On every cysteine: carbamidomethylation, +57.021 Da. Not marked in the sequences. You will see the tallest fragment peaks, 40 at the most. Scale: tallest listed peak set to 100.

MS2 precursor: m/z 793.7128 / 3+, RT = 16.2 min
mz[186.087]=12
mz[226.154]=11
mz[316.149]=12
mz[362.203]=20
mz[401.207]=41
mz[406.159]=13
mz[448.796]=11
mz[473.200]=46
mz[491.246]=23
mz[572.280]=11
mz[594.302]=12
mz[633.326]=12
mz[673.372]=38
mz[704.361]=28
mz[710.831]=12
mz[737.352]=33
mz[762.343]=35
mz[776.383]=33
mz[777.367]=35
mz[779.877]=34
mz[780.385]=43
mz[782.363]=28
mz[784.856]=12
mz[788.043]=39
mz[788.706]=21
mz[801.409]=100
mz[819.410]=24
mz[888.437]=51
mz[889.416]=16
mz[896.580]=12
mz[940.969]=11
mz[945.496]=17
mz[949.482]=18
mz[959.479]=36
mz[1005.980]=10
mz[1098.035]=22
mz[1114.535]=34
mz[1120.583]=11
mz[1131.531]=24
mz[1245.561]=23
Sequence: ANGQENGHVKVNGDASPAAAESGAK (90%)
Elemental formula: C96H155N33O38
Calculated monoisotopic mass: 2378.1211 Da
Share of listed intensity explained: 44%
Protein: Myristoylated alanine-rich C-kinase substrate (MARCKS, P29966)
Position in protein: 31-55
Protein's organism: Homo sapiens
Neutral mass: 2378.117 Da
Peaks accounted for: y9+ 801.409 | y10+ 888.437 | y9++ 401.207 | precursor-NH3+++ 788.043 | y11+ 959.479 | b15-H2O++ 737.352 | y8+ 704.361 | y13+ 1131.531 | y14+ 1245.561 | y5+ 491.246 | y4+ 362.203 | b2+ 186.087 | b14++ 710.831 | y7+ 633.326

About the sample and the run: Sample organism: Homo sapiens. Recorded for this sample: strain: HEK293T; material: virus-like particles; genotype: GAG-unrelated bait (control). Enzymatic digestion was performed using trypsin. Peptides were fragmented with HCD.